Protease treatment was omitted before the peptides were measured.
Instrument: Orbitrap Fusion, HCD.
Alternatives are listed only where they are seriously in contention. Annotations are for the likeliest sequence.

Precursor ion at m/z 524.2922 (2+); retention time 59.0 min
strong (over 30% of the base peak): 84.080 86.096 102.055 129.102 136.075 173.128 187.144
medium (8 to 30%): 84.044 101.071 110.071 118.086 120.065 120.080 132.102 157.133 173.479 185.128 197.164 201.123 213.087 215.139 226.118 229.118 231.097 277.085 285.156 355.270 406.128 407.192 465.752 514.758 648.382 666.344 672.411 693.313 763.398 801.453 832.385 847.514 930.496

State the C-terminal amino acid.
Valine [V].

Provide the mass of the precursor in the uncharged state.
First m/z − 1.00728, then × 2: 1046.570 Da.

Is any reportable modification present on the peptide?
Yes. Mods: oxidation on M6.

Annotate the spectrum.
y1 +V	118.086
y6	693.313
b3 +KII	355.270
b6 +GIM[Oxidation]	672.411
b7 +E	801.453
b8 +E	930.496
b8²⁺	465.752
y2-H2O	229.118
internal-M[Oxidation]EE	406.128
E-H2O immonium	84.044
K-NH3 immonium	84.080
L/I immonium	86.096
E immonium	102.055

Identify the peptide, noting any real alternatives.
KIIGIM[Oxidation]EEV (99%)